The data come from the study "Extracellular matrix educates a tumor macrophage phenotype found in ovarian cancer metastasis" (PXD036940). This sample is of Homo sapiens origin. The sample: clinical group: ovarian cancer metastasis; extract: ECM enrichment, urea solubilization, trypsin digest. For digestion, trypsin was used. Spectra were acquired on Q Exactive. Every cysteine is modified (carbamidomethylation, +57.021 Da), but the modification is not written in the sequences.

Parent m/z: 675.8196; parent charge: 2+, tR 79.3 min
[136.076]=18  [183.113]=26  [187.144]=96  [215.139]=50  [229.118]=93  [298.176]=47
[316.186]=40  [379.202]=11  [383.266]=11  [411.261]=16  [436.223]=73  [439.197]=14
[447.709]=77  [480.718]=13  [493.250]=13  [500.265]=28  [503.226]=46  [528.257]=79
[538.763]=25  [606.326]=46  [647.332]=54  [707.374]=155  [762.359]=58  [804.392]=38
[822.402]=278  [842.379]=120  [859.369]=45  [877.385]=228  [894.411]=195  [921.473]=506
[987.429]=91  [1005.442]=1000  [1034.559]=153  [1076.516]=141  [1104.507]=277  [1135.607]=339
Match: YGGLHFSDQVEV
Match confidence: 0.99
Formula: C61H87N15O20
Intensity explained: 47%
Backbone bonds with an ion: 5 of 11
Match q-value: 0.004
Protein: Collagen alpha-2(VI) chain (COL6A2, P12110)
Position in protein: 96-107
Organism: Homo sapiens
Measured neutral mass: 1349.625 Da
Residues whose order the peaks leave open: Y1-H5, F6-S7, E11-V12
Peaks accounted for:
  528.257 b5
  762.359 b7 +FS
  877.385 b8 +D
  439.197 b8(2+)
  1005.442 b9 +Q
  503.226 b9(2+)
  1104.507 b10 +V
  229.118 y2-H2O
  859.369 b8-H2O
  987.429 b9-H2O
  500.265 a5
  1076.516 a10
  136.076 immonium Y